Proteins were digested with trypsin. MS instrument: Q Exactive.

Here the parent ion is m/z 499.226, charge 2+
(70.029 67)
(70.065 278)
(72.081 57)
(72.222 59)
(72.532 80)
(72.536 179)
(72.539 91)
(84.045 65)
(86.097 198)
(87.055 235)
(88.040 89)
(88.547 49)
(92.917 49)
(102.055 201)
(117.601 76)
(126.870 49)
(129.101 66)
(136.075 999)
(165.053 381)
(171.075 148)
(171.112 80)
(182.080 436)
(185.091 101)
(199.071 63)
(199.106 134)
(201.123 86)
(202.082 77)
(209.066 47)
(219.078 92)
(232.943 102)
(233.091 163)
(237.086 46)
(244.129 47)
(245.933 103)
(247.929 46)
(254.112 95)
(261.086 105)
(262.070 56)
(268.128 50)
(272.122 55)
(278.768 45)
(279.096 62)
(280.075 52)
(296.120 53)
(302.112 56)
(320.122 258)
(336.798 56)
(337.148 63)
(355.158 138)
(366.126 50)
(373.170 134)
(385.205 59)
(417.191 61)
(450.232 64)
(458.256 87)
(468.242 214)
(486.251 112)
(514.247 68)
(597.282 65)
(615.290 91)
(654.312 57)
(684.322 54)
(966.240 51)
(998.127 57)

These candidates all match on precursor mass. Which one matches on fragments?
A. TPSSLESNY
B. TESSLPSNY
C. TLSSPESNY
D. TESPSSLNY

The peptide is TPSSLESNY (A).

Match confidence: confident, 99%
Peak assignments: 136.075 = imm(Y), 182.080 = y1, 70.065 = imm(P), 87.055 = imm(N), 468.242 = b5-H2O, 102.055 = imm(E), 86.097 = imm(L/I), 355.158 = b4-H2O, 199.106 = b2, 373.170 = b4, 486.251 = b5, 185.091 = PS internal, 254.112 = PSS-H2O internal, 615.290 = b6, 458.256 = a5, 201.123 = SL internal, 171.112 = a2, 202.082 = SN internal, 514.247 = PSSLE internal, 84.045 = imm(E-H2O), 597.282 = b6-H2O, 279.096 = y2-NH3, 417.191 = SSLE internal, 385.205 = PSSL internal, 272.122 = PSS internal, 684.322 = b7-H2O, 296.120 = y2, 268.128 = b3-H2O, 366.126 = y3-NH3